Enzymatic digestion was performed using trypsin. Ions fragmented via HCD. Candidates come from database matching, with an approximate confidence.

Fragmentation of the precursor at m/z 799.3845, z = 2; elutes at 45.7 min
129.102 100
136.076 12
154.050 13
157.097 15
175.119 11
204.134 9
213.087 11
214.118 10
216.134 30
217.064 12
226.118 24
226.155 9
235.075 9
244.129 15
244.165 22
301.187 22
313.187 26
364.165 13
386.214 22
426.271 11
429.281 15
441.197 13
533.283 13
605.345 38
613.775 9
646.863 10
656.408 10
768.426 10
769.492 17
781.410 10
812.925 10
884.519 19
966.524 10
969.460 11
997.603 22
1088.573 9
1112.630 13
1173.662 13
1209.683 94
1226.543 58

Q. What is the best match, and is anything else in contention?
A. [+43.0058]-LSKPC[+57.0215]C[+57.0215]YIFPGGR (prob. 99%)

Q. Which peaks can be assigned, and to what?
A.
m/z 129.102: a1
m/z 136.076: immonium Y
m/z 157.097: b1
m/z 175.119: y1
m/z 216.134: a2
m/z 226.118: b2-H2O
m/z 244.129: b2
m/z 313.187: int SKP
m/z 386.214: y4
m/z 533.283: y5
m/z 613.775: y10++
m/z 969.460: y8
m/z 1226.543: y10

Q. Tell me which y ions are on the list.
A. y1, y4, y5, y8 and y10.

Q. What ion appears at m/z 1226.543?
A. At m/z 1226.543: y10, corresponding to the last 10 residues (PCCYIFPGGR), charge 1+.

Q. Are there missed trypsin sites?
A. No missed sites.